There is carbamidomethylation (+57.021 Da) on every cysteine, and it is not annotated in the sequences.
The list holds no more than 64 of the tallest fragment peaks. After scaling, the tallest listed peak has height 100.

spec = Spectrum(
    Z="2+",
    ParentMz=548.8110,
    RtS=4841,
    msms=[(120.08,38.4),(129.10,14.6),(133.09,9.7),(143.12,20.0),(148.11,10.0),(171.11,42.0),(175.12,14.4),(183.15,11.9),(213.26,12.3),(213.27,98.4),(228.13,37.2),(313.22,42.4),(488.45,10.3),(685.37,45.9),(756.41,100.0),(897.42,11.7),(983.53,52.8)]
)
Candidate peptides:
1. LGGIAYFLSR	99%
Formula: C52H81N13O13; Monoisotopic mass: 1095.6077 Da; Mass error: -0.2 ppm; Taxon: Mus musculus; Measured neutral mass: 1095.607 Da; Order not fixed by the main ion series: Y6-S9
Assigned peaks: 175.12: y1+ +R, 685.37: y5+, 756.41: y6+ +A, 983.53: y9+ +GGI, 171.11: b2+ +LG, 228.13: b3+ +G, 143.12: a2+, 120.08: imm(F)

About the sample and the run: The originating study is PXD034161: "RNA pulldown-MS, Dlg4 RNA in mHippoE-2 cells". Taxon: Mus musculus. Sample conditions: strain: mHippoE-2; material: hippocampal cell line lysate; extract: RNA pulldown, streptavidin-agarose, biotin elution. The proteins were cleaved with trypsin. Instrument | Q Exactive HF.